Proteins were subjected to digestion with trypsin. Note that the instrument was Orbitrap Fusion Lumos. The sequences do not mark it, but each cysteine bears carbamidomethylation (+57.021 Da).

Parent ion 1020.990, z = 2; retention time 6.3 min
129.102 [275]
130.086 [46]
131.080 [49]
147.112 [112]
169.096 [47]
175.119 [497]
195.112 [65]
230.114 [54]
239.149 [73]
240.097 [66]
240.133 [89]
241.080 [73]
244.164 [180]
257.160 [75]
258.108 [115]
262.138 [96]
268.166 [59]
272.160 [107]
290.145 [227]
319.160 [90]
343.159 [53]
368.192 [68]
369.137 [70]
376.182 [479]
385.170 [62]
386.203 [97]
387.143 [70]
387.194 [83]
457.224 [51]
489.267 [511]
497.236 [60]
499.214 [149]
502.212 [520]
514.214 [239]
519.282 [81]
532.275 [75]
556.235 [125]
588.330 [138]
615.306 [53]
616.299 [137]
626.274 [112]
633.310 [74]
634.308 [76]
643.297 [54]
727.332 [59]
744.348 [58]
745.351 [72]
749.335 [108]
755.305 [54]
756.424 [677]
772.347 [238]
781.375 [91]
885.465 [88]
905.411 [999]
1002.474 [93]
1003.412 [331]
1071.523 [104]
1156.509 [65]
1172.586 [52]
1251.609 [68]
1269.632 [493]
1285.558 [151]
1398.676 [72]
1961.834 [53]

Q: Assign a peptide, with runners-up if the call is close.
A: KQEEQEPTGEEPAVLGGDK - high, 99%

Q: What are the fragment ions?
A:
y1-H2O	129.10
y1-NH3	130.09
y1	147.11
PA internal	169.10
QE-CO internal	230.11
b2-H2O	239.15
QE-H2O internal	240.10
b2-NH3	240.13
b2	257.16
QE internal	258.11
y2	262.14
PAV internal	268.17
y3	319.16
LGGD internal	343.16
b3-H2O	368.19
y4	376.18
EPTG internal	385.17
b3	386.20
y5	489.27
b4-H2O	497.24
PTGEE internal	514.21
y6	588.33
a5	615.31
b5-NH3	626.27
b5	643.30
b13²⁺	727.33
a6	744.35
y8	756.42
b6	772.35
y9	885.47
y11	1071.52
b10	1156.51
y12	1172.59
y13-H2O	1251.61
y13	1269.63
b11	1285.56
y14	1398.68

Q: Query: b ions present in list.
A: b2, b3, b5, b6, b10, b11 and b13.

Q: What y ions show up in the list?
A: y1, y2, y3, y4, y5, y6, y8, y9, y11, y12, y13 and y14.

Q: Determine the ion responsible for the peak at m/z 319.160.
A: mz=319.160; ion=y3; description=the last 3 residues (GDK), charge 1+